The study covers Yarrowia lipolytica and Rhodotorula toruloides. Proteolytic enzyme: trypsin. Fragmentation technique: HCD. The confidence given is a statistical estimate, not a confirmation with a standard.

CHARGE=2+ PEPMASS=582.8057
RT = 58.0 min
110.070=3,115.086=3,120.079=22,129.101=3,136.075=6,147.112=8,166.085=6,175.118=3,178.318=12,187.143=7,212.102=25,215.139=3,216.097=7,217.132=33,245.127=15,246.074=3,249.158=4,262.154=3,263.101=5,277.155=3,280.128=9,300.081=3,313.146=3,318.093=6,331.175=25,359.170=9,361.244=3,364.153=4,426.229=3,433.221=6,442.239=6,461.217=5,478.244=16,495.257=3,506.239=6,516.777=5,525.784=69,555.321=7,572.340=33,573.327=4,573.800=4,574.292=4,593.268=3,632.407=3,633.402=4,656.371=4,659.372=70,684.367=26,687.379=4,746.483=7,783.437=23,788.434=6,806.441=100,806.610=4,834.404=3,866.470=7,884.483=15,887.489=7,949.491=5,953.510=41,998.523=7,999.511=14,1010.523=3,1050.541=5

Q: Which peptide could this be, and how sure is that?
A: GGPFFSPNTLK
P(correct): 0.99

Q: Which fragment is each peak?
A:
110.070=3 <?>,115.086=3 <?>,120.079=22 <F immonium>,129.101=3 <y1-H2O>,136.075=6 <?>,147.112=8 <y1>,166.085=6 <?>,175.118=3 <?>,178.318=12 <?>,187.143=7 <internal TL-CO>,212.102=25 <b3>,215.139=3 <internal TL>,216.097=7 <internal NT>,217.132=33 <internal PF-CO>,245.127=15 <internal PF>,246.074=3 <?>,249.158=4 <?>,262.154=3 <?>,263.101=5 <?>,277.155=3 <?>,280.128=9 <?>,300.081=3 <?>,313.146=3 <?>,318.093=6 <?>,331.175=25 <a4>,359.170=9 <b4>,361.244=3 <y3>,364.153=4 <?>,426.229=3 <?>,433.221=6 <?>,442.239=6 <?>,461.217=5 <?>,478.244=16 <a5>,495.257=3 <?>,506.239=6 <b5>,516.777=5 <y9-H2O^2>,525.784=69 <y9^2>,555.321=7 <?>,572.340=33 <y5>,573.327=4 <?>,573.800=4 <p-H2O^2>,574.292=4 <p-NH3^2>,593.268=3 <b6>,632.407=3 <?>,633.402=4 <?>,656.371=4 <?>,659.372=70 <y6>,684.367=26 <?>,687.379=4 <?>,746.483=7 <?>,783.437=23 <?>,788.434=6 <y7-H2O>,806.441=100 <y7>,806.610=4 <?>,834.404=3 <?>,866.470=7 <?>,884.483=15 <?>,887.489=7 <?>,949.491=5 <?>,953.510=41 <y8>,998.523=7 <?>,999.511=14 <?>,1010.523=3 <?>,1050.541=5 <?>